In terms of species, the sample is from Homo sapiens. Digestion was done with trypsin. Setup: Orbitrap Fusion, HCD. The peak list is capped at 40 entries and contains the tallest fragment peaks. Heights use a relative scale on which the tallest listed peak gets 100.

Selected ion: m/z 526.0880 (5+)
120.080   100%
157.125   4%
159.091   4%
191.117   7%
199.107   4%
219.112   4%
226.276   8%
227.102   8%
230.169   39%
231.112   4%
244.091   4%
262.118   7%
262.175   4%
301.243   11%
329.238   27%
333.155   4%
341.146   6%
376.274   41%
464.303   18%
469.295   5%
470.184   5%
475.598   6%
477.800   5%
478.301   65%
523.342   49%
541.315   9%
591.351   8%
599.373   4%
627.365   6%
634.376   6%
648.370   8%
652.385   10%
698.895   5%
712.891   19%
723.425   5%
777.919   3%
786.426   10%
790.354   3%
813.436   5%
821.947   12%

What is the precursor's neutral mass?
2625.404 Da, found by subtracting 1.00728 from the m/z and multiplying the difference by 5.

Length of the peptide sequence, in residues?
Residue count: 17.

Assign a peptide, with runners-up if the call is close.
1) (tmt)-VPDGK(tmt)PENEFAFNAEFK(tmt) | secure, 99%

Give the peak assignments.
376.274 → y1
523.342 → y2
262.175 → y2²⁺
652.385 → y3
723.425 → y4
329.238 → b1
541.315 → b3
478.301 → b5²⁺
591.351 → b7²⁺
648.370 → b8²⁺
712.891 → b9²⁺
786.426 → b10²⁺
821.947 → b11²⁺
634.376 → y3-H2O
469.295 → b5-H2O²⁺
777.919 → b10-NH3²⁺
813.436 → b11-NH3²⁺
301.243 → a1
191.117 → internal FA-CO
199.107 → internal PE-CO
219.112 → internal FA
227.102 → internal PE
244.091 → internal EN
262.118 → internal FN
333.155 → internal AFN
341.146 → internal PEN
470.184 → internal PENE
627.365 → internal PDGK(tmt)
120.080 → immonium F
230.169 → tag ion

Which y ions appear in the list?
y1, y2, y3 and y4.

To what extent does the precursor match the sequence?
The theoretical value, m/z 526.0882, yields a relative error of -0.4 ppm.

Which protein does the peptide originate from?
Inorganic pyrophosphatase (PPA1, Q15181), residues 195 to 211.

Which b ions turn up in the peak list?
b1, b3, b5, b7, b8, b9, b10 and b11.